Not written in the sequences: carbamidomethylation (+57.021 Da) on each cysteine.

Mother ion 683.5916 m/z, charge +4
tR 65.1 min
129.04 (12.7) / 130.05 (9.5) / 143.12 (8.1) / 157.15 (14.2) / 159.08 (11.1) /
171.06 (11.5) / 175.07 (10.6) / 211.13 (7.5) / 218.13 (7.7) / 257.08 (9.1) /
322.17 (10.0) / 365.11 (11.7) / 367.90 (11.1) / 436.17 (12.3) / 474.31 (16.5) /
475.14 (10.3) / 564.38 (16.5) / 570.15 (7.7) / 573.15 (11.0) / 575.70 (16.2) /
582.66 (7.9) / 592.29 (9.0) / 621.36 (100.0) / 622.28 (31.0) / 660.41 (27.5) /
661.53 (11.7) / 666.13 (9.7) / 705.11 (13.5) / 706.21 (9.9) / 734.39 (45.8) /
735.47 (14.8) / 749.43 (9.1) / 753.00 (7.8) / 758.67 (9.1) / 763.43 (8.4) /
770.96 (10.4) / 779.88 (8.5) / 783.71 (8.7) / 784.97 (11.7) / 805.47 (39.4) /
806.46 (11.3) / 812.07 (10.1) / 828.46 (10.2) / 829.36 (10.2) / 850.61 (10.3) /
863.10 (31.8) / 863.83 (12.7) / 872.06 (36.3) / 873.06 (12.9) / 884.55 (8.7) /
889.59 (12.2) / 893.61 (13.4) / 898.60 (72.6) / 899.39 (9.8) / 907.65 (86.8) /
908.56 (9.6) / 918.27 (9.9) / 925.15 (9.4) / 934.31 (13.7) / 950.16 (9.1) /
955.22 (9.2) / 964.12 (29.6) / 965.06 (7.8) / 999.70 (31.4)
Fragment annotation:
621.36: y6
907.65: b17^2+
898.60: b17-H2O^2+ or y17^2+
734.39: y7
805.47: y8
872.06: b16^2+
999.70: b19^2+
622.28: y6 iso1
964.12: b18^2+
564.38: y5
735.47: y7 iso1
436.17: y4
365.11: y3
806.46: y8 iso1
367.90: y7^2+
770.96: b14^2+
828.46: b15^2+
257.08: a3 or b5^2+
763.43: b7
753.00: y15-H2O^2+
218.13: y2
211.13: b2-NH3
Peptide candidates: {"VQGDLHIDGHHTTEDSALAIGQAFAK": "high"}
PTMs: none
Molecular formula: C118H183N35O40
Mass error: +0.4 ppm
Matched intensity: 56%
Bond coverage: 12 of 25
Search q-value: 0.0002

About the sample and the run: Organisms in this study: Rhizobium sp. Leaf68 and Sphingomonas sp. Leaf257. Protease for the digest: trypsin. Which instrument and fragmentation? Orbitrap Fusion and HCD. Fragments were measured at unit resolution, so match them within 0.5 m/z.